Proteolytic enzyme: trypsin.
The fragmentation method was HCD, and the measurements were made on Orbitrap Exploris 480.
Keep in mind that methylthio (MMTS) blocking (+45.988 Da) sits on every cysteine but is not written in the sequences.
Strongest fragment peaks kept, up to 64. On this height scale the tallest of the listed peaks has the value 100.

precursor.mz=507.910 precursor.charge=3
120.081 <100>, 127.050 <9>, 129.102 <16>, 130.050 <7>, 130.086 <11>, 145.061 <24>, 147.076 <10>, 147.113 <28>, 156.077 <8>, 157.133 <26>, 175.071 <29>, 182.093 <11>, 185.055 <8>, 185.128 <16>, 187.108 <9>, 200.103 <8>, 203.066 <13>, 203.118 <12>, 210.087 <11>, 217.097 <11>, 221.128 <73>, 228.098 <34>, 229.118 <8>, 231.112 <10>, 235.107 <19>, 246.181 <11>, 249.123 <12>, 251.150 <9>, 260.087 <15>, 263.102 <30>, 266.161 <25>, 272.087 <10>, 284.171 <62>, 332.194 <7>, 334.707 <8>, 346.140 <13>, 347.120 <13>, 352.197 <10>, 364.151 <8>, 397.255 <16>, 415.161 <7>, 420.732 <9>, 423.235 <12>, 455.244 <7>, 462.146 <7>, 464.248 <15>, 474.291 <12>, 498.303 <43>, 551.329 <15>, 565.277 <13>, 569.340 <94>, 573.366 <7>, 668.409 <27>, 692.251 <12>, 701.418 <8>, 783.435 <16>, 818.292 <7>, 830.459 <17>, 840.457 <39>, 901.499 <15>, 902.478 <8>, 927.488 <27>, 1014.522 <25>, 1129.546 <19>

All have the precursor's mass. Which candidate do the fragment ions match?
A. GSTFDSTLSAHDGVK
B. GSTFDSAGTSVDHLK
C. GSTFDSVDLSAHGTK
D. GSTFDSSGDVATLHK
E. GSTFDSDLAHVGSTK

D, i.e. GSTFDSSGDVATLHK.

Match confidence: 0.99
Ions assigned: [(120.081, "F immonium"), (569.340, "y5"), (221.128, "int. TF-CO"), (284.171, "y2"), (498.303, "y4"), (840.457, "y8"), (228.098, "b3-H2O"), (263.102, "int. FD"), (175.071, "int. SS"), (147.113, "y1"), (668.409, "y6"), (927.488, "y9"), (266.161, "y2-H2O"), (1014.522, "y10"), (145.061, "b2"), (235.107, "int. FD-CO"), (1129.546, "y11"), (783.435, "y7"), (397.255, "y3"), (129.102, "y1-H2O"), (464.248, "y9++"), (551.329, "y5-H2O"), (260.087, "int. SGD"), (203.066, "int. DS"), (565.277, "y11++"), (346.140, "int. TFD-H2O"), (347.120, "int. DSSG"), (249.123, "int. TF"), (423.235, "int. ATLH"), (130.086, "y1-NH3"), (352.197, "int. TLH"), (231.112, "int. TF-H2O"), (147.076, "int. SS-CO"), (251.150, "int. LH"), (420.732, "y8++"), (127.050, "b2-H2O"), (334.707, "y6++"), (185.055, "int. DS-H2O"), (364.151, "int. TFD"), (455.244, "y9-H2O++")]